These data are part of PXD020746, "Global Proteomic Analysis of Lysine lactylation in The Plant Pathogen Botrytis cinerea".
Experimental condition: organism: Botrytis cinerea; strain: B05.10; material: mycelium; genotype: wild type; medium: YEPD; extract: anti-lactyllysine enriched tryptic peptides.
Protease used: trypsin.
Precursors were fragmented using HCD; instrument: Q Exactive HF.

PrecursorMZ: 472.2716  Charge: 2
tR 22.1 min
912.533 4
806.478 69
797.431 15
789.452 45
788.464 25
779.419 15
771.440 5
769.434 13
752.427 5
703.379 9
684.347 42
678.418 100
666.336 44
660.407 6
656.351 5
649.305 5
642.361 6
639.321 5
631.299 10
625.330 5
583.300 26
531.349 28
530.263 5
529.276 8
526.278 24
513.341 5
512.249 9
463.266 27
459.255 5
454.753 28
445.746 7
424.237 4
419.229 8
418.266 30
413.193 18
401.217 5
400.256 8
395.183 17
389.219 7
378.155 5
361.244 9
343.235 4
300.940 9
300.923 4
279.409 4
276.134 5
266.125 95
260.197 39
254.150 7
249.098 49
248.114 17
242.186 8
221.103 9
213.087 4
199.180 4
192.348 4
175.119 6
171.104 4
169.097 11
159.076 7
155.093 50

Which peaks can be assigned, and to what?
{"y2 +LK": 260.197, "y3 +T": 361.244, "y4 +G": 418.266, "y5 +L": 531.349, "y6 +F": 678.418, "y7 +Q": 806.478, "b2 +HQ": 266.125, "b3 +F": 413.193, "b4 +L": 526.278, "b5 +G": 583.300, "b6 +T": 684.347, "b7 +L": 797.431, "y2-H2O": 242.186, "y3-H2O": 343.235, "y4-H2O": 400.256, "y5-H2O": 513.341, "y6-H2O": 660.407, "y7-H2O": 788.464, "y7-NH3": 789.452, "b2-H2O": 248.114, "b2-NH3": 249.098, "b3-H2O": 395.183, "b6-H2O": 666.336, "b7-H2O": 779.419, "a6": 656.351, "a7": 769.434, "precursor-H2O++": 463.266, "internal-GT": 159.076, "internal-QF": 276.134, "internal-QFL": 389.219, "internal-FLGT": 419.229}

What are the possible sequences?
HQFLGTLK
Reliability: very high
Alternative assignments: none

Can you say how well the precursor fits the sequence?
The calculated value is m/z 472.2716, and the resulting error is -0.1 ppm.